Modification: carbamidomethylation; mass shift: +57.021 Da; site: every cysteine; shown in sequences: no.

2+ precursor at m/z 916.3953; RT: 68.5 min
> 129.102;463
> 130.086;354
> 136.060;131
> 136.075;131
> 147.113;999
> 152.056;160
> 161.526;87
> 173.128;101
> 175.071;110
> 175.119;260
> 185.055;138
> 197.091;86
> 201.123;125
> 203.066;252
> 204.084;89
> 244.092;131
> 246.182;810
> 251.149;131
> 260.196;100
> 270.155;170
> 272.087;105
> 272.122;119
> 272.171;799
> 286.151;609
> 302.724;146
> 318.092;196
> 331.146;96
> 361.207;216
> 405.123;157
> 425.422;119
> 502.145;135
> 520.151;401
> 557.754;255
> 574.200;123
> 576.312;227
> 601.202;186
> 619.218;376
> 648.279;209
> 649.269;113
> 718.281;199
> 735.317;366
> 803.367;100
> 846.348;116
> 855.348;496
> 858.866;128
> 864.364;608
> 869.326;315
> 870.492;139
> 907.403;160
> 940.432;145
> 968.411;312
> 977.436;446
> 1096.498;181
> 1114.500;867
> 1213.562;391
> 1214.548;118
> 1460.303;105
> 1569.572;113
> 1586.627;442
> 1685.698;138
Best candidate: DSSDDVVHIESGDDDVK [0.99]
Mods: none
Error: +0.3 ppm
Cleavages seen: 13 of 16
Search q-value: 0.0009
Protein's organism: Caenorhabditis elegans
Precursor neutral mass: 1830.776 Da
Peak labels:
ion	m/z
y1+	147.113
y10+	1114.500
y2+	246.182
y8+	864.364
b8+	855.348
y1-H2O+	129.102
y9+	977.436
b15+	1586.627
b5+	520.151
y11+	1213.562
b6+	619.218
y7+	735.317
y1-NH3+	130.086
y10++	557.754
b2+	203.066
y3+	361.207
y6+	648.279
b7+	718.281
SDD internal	318.092
b6-H2O+	601.202
y10-H2O+	1096.498
prec-H2O++	907.403
b4+	405.123
b2-H2O+	185.055
b16+	1685.698
b5-H2O+	502.145
HI internal	251.149
y16++	858.866
y8-H2O+	846.348
a2+	175.071
b3-H2O+	272.087

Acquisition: The study's record names Caenorhabditis elegans and Homo sapiens. The peptides result from digestion with trypsin. Measured on Q Exactive HF (HCD).